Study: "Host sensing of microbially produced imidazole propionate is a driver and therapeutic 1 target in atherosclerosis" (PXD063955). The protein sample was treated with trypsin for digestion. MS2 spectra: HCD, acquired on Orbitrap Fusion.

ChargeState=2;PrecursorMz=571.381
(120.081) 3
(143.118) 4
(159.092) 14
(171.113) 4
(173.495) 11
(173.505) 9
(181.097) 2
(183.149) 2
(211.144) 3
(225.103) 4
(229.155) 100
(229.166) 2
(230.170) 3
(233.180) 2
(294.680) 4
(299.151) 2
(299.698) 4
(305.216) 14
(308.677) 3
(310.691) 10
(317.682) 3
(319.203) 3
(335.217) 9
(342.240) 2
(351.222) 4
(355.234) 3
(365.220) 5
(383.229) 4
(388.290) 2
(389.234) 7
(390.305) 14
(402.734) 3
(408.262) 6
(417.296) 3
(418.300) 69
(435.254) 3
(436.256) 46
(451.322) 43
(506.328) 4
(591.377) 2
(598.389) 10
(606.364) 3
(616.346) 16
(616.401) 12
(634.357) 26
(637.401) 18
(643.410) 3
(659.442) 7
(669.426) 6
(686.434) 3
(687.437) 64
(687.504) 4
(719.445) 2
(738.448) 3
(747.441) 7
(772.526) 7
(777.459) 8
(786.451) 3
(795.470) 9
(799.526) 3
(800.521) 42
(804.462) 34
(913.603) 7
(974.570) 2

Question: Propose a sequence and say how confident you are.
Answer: (+304.21)-LPTAIIPL
Confidence in the match: 95%

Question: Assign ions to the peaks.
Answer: 211.144 is y2-H2O, 229.155 is y2, 305.216 is intact tag, 342.240 is y3, 383.229 is internal-PTAI, 390.305 is a1, 418.300 is b1, 598.389 is b3-H2O, 616.401 is b3, 659.442 is a4, 669.426 is b4-H2O, 687.437 is b4, 772.526 is a5, 800.521 is b5, 913.603 is b6